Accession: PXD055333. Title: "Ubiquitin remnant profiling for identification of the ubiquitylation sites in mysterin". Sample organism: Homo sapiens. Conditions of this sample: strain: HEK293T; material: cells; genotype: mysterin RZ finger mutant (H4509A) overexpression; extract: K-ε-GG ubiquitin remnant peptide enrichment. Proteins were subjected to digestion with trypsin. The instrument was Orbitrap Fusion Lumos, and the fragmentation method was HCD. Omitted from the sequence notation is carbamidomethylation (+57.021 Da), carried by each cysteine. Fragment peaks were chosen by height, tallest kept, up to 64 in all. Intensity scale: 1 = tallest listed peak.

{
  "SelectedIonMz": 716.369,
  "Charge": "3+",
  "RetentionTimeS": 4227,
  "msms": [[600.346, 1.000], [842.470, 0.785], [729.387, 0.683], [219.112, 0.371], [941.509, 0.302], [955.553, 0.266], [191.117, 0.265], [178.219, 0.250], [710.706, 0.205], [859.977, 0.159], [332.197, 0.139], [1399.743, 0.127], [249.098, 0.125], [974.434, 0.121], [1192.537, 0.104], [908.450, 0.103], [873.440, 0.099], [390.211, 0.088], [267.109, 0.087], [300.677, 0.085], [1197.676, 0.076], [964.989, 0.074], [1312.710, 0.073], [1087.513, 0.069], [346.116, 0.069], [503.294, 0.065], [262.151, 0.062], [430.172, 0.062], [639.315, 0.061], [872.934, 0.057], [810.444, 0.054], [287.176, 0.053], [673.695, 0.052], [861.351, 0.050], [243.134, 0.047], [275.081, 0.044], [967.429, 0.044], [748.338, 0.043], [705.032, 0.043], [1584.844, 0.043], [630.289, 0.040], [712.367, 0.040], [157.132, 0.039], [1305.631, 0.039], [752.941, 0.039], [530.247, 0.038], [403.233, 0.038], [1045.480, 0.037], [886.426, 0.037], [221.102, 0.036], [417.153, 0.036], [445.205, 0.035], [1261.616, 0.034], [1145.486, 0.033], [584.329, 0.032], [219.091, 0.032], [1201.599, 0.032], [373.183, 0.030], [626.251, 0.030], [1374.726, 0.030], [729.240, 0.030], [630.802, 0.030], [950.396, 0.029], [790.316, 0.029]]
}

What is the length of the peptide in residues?
Length: 18 residues.

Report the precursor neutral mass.
By the relation M = (m/z − 1.00728) × 3, M is 2146.085 Da.

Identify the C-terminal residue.
That is arginine (R).

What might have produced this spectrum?
FALACNASDK[+114.0429]IIEPIQSR
Certainty: very high

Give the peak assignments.
ion	m/z
a2	191.12
b2	219.11
int IE	243.13
y2	262.15
int CN	275.08
y5++	300.68
b3	332.20
int ACN	346.12
y3-NH3	373.18
y3	390.21
b4	403.23
int ACNA	417.15
int SDK[+114.0429]	445.21
y4	503.29
y5	600.35
y6-NH3	712.37
y6	729.39
b7	748.34
y7	842.47
y14++	872.93
y14++ M+1	873.44
y15++	908.45
b9	950.40
y8	955.55
y16++	964.99
b10	1192.54
y9	1197.68
b11	1305.63
y10	1312.71
y11	1399.74
y13	1584.84

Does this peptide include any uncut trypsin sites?
No site was missed.

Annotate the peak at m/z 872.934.
m/z 872.934 is assigned as y14++, that is, the last 14 residues (CNASDKIIEPIQSR), charge 2+.